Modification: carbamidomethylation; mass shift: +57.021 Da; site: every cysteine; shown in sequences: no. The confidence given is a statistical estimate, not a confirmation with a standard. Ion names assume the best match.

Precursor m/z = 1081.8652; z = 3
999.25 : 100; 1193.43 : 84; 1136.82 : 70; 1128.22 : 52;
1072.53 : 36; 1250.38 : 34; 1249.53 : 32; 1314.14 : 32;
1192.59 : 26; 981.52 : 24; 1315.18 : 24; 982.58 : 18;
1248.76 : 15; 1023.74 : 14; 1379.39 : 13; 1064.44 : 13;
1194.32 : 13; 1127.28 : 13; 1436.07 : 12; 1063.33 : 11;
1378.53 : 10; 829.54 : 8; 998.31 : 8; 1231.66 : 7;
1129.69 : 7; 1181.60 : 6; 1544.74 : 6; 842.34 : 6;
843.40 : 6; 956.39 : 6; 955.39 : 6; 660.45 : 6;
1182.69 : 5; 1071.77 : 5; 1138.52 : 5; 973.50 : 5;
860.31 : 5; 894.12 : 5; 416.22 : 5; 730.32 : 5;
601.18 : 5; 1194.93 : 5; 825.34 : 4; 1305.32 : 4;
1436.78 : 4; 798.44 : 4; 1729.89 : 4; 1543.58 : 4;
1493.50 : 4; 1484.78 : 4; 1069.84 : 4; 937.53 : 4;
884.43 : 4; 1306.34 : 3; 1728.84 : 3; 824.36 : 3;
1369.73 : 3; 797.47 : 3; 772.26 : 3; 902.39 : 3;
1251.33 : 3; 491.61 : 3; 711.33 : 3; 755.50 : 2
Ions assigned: 416.22 y4 | 660.45 y6 | 797.47 y7 | 981.52 y9 | 1181.60 y11 | 1072.53 y19 2+ | 1192.59 y21 2+ | 1249.53 y22 2+ | 1314.14 y23 2+ | 1378.53 y24 2+ | 860.31 b8 | 973.50 b9 | 1248.76 b11 | 1063.33 y19-H2O 2+ | 1127.28 y20-H2O 2+ | 601.18 b6-NH3 | 955.39 b9-H2O | 956.39 b9-NH3 | 982.58 y9 13C | 1182.69 y11 13C
Peptide call: ASTDNEELLQFPLELCSDSLPSHPFPPAK(+4)
Posterior probability: 0.99
Chemical formula: C144H215[2H]4N35O48S; Mass error: -0.2 ppm; Bonds covered: 12 of 28; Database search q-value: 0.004

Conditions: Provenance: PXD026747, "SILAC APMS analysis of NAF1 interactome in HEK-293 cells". Species of origin: Homo sapiens. Sample conditions: strain: Flp-In T-REx 293; material: cells; time: 3 h induction. Digest: trypsin. Instrument for these spectra: LTQ Orbitrap Elite. Fragment tolerance: 0.5 m/z.